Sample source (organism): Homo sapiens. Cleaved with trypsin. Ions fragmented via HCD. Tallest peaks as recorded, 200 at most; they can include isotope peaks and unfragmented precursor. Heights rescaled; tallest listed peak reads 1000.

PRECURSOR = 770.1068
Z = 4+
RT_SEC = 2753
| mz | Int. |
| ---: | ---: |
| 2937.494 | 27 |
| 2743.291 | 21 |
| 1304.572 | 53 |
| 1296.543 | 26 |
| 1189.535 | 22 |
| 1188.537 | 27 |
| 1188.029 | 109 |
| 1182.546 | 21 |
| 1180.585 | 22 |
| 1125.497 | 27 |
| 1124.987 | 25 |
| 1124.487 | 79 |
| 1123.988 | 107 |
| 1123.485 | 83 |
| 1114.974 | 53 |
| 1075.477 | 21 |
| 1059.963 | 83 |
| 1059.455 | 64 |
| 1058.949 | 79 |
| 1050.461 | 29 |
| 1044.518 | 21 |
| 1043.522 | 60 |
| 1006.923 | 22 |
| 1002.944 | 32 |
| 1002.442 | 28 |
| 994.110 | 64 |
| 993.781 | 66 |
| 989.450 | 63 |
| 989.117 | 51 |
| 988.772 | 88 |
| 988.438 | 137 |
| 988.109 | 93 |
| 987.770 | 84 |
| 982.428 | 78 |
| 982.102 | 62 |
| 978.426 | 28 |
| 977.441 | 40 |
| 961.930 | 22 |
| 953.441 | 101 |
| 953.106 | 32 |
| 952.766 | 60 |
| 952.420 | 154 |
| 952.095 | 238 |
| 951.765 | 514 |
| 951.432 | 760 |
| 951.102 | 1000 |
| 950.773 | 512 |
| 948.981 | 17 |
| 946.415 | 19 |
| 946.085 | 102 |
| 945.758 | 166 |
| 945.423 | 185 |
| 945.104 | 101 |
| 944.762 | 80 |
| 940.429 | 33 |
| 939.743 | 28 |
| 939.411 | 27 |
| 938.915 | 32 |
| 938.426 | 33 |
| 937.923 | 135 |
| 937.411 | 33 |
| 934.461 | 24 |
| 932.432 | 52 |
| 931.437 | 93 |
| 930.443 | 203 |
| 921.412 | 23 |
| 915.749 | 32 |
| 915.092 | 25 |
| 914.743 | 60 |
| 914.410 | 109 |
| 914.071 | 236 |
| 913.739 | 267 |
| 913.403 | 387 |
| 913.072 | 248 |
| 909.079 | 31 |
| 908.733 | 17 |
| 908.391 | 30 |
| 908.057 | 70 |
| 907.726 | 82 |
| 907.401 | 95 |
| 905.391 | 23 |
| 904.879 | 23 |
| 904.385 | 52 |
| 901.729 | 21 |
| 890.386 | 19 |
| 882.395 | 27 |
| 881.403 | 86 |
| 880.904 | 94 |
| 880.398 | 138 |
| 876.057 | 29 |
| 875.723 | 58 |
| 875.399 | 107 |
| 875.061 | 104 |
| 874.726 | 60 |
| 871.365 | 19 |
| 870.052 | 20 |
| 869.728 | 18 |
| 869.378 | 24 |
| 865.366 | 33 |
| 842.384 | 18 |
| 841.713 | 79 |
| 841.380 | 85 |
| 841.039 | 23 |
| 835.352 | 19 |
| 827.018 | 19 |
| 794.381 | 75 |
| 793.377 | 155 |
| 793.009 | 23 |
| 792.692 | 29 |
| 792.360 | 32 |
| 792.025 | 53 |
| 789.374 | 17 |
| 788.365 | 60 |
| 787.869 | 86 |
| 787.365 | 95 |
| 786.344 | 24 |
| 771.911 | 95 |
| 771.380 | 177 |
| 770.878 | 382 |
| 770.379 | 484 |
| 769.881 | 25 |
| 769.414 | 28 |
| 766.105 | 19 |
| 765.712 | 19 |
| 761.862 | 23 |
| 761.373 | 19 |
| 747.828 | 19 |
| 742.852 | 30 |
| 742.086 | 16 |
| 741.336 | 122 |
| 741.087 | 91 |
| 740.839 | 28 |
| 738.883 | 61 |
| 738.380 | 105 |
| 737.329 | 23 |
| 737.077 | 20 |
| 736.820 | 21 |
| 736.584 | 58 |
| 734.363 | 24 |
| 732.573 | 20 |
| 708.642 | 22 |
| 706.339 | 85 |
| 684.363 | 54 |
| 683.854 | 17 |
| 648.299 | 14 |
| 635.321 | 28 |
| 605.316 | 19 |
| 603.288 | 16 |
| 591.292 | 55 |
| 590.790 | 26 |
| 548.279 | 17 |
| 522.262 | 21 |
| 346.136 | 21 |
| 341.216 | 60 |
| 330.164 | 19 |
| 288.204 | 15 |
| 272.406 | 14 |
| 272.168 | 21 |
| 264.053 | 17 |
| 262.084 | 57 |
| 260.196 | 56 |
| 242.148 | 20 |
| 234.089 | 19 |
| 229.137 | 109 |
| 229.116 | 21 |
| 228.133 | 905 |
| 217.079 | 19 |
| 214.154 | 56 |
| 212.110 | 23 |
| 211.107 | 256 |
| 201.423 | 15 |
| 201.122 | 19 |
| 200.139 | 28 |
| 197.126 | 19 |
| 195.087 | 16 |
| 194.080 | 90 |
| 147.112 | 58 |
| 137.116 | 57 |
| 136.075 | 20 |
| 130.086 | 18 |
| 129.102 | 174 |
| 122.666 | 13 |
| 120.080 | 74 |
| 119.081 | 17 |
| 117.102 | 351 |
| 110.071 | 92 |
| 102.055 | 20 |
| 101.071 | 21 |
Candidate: VQIDTFKENENGEYTEHLHSASC[Carbamidomethyl]QIK
Probability: 80%
Runners-up: VQIDTFKQNEN[Deamidated]GEYTEHLHSASC[Carbamidomethyl]QIK (10%)
The evidence is split between these peptides.
Precursor neutral mass: 3076.398 Da
Fragment ions (top candidate): {"951.102": "y24(3+) M+1", "228.133": "b2", "951.432": "y24(3+) M+2", "951.765": "y24(3+) M+3", "950.773": "y24(3+)", "913.403": "y23(3+) M+1", "913.739": "y23(3+) M+2", "211.107": "b2-NH3", "913.072": "y23(3+)", "914.071": "y23(3+) M+3", "930.443": "y8", "129.102": "y1-H2O", "793.377": "y7", "880.398": "y15(2+)", "229.137": "b2 M+1", "875.399": "y22(3+) M+2", "1123.988": "y19(2+) M+1", "875.061": "y22(3+) M+1", "787.365": "y13(2+)", "880.904": "y15(2+) M+1", "110.071": "Imm-H", "787.869": "y13(2+) M+1", "881.403": "y15(2+) M+2", "706.339": "y6", "1059.963": "y18(2+) M+2", "1123.485": "y19(2+)", "1058.949": "y18(2+)", "1124.487": "y19(2+) M+2", "794.381": "y7 M+1", "120.080": "Imm-F", "1059.455": "y18(2+) M+1", "1043.522": "y9", "788.365": "y13(2+) M+2", "874.726": "y22(3+)", "341.216": "b3", "147.112": "y1", "214.154": "int(QI-CO)", "260.196": "y2", "1114.974": "y19-NH3(2+)", "792.025": "y20(3+)", "937.411": "y16(2+)", "940.429": "b16-H2O(2+)", "792.360": "y20(3+) M+1", "792.692": "y20(3+) M+2", "1050.461": "y18-NH3(2+)", "635.321": "y5", "200.139": "a2", "590.790": "y10(2+)", "1124.987": "y19(2+) M+3", "212.110": "b2-NH3 M+1", "841.039": "y21(3+)", "1180.585": "y10", "1044.518": "y9 M+1", "522.262": "y9(2+)", "229.116": "int(ID)", "101.071": "Imm-Q", "136.075": "Imm-Y", "102.055": "Imm-E", "242.148": "int(QI)", "330.164": "int(IDT)", "201.122": "int(ID-CO)", "217.079": "int(DT)", "130.086": "y1-NH3", "548.279": "y4"}